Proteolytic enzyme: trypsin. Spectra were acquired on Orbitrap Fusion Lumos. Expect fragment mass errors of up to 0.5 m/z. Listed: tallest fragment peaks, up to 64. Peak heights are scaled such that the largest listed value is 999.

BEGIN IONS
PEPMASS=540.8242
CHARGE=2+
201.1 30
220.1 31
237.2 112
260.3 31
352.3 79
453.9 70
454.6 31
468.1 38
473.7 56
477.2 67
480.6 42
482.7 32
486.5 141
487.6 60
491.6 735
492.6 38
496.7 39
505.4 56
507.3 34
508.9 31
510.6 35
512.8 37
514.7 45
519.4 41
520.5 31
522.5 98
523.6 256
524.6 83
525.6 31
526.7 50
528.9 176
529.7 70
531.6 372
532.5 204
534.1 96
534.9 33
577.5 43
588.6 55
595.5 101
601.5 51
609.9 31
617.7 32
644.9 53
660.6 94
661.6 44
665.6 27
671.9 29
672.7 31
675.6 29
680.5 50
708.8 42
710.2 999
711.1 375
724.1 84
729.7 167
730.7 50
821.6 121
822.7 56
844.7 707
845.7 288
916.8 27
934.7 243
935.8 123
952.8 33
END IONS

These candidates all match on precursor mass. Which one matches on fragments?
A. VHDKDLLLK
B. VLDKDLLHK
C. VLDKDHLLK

Which one? A, VHDKDLLLK.

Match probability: 99%
Fragment assignments: y_8^2 491.6, y_7 844.7, precursor-H2O^2 531.6, y_7 isotope 845.7, b_8 934.7, y_6 729.7, y_4 486.5, b_8 isotope 935.8, b_7 821.6, b_2 237.2, b_5 595.5, b_3 352.3, y_4 isotope 487.6, b_7 isotope 822.7, y_5 601.5, y_6 isotope 730.7, b_5-H2O 577.5, b_4 480.6, y_2 260.3